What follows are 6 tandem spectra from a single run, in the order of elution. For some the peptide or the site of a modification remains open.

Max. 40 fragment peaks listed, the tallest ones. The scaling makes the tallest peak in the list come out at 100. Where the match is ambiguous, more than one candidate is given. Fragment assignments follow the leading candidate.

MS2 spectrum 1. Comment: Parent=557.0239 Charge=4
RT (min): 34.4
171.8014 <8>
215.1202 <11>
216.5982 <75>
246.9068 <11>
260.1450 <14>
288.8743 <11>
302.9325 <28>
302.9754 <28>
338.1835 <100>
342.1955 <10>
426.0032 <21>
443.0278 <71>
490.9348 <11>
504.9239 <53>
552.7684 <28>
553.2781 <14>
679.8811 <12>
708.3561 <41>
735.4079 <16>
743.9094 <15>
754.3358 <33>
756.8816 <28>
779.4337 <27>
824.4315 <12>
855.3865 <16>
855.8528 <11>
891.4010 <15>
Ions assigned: 338.18: y2, 754.34: y6, 891.40: y7, 855.39: y15++, 260.15: b2, 342.20: b6-NH3++, 552.77: precursor-NH3++++
Likeliest peptide: KMKKPSTSGQNFHSDVDYR
Match probability: 0.90
Lower-ranked matches: none

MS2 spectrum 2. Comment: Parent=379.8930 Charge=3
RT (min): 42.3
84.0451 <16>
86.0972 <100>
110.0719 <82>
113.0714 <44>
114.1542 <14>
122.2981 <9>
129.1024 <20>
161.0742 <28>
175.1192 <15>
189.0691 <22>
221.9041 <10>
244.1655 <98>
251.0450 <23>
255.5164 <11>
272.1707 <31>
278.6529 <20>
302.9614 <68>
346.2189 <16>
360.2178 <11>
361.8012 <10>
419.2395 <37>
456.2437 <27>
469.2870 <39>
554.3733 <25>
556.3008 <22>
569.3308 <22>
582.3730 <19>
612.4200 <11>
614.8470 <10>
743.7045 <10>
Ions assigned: 175.12: y1, 272.17: y2, 556.30: y4, 278.65: y4++, 582.37: b6, 86.10: imm L/I, 110.07: imm H
Likeliest peptide: ALRAVAFHPR
Match probability: 0.75
Lower-ranked matches: ALRAVAHFPR 0.10
The peaks leave doubt about the order of one residue pair.

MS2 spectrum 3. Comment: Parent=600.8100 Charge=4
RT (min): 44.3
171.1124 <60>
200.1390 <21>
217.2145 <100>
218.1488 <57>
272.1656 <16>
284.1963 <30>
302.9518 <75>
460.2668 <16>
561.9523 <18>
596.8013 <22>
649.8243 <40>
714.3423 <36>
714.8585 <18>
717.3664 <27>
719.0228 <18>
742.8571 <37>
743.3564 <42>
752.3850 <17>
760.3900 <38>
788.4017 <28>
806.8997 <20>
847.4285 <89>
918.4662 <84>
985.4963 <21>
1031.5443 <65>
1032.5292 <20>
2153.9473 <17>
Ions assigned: 218.15: y2, 460.27: y4, 717.37: y6, 788.40: y7, 649.82: b11++, 714.34: b12++, 742.86: b13++, 806.90: b14++, 561.95: b15+++, 200.14: y2-H2O, 743.36: b13++ isotope
Likeliest peptide: QSRLDELRGQDEGKAQELEAK
Match probability: 0.90
Lower-ranked matches: none

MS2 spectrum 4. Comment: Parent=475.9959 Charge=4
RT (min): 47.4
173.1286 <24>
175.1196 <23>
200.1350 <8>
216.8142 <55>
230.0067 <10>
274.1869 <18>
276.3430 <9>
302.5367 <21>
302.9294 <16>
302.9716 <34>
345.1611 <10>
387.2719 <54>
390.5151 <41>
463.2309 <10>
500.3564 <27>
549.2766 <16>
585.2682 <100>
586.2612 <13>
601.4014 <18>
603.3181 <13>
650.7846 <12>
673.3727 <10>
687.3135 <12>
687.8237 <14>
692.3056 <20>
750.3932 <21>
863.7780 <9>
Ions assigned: 175.12: y1, 274.19: y2, 387.27: y3, 500.36: y4, 601.40: y5, 463.23: b7++, 585.27: b9++, 390.52: b9+++, 650.78: b10++, 692.31: b11-H2O++
Likeliest peptide: ARFC[+57.0215]PRHEDMTLLVR
Match probability: 0.99
Lower-ranked matches: none

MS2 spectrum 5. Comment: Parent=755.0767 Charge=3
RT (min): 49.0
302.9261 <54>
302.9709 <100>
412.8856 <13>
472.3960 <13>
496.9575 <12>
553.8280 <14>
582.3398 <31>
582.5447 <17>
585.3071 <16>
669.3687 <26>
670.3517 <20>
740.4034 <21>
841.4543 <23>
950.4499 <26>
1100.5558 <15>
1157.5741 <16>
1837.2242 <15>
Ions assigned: 582.34: y6, 669.37: y7, 740.40: y8, 841.45: y9, 1100.56: y12, 1157.57: y13, 553.83: b12++
Likeliest peptide: ATRAPVASPAALGSTATASPAAPAR
Match probability: 0.90
Lower-ranked matches: none

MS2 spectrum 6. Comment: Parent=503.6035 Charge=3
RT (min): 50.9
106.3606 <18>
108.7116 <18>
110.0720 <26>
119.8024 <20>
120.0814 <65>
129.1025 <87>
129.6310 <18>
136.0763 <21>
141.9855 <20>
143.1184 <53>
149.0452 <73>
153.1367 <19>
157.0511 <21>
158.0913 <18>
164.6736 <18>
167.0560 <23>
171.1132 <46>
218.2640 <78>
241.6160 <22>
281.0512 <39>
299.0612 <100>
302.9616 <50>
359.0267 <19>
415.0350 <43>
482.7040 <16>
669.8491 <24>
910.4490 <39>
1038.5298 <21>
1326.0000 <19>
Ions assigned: 910.45: y8, 1038.53: y9, 669.85: y13++, 171.11: b2, 129.10: y1-H2O, 143.12: a2, 120.08: imm F
Likeliest peptide: VASAAAKSALEEFSK
Match probability: 0.60
Lower-ranked matches: none

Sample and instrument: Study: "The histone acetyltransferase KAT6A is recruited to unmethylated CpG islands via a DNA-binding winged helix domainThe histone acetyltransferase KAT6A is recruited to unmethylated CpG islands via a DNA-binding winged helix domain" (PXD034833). Sample from Homo sapiens. Affinity purification–mass spectrometry to identify interaction partners of the histone acetyltransferase KAT6A. FLAG-HA-tagged wild-type KAT6A, a winged helix WH1 KQ-AA DNA-binding mutant and a FLAG-HA-GFP control were stably expressed in HEK293 cells and immunoprecipitated, in biological triplicates. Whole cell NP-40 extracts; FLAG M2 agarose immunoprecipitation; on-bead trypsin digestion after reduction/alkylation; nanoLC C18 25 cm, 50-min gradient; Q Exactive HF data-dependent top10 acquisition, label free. The sample: strain: HEK293; material: cells; extract: FLAG immunoprecipitation. The digestion used trypsin. Acquired on Q Exactive HF with HCD.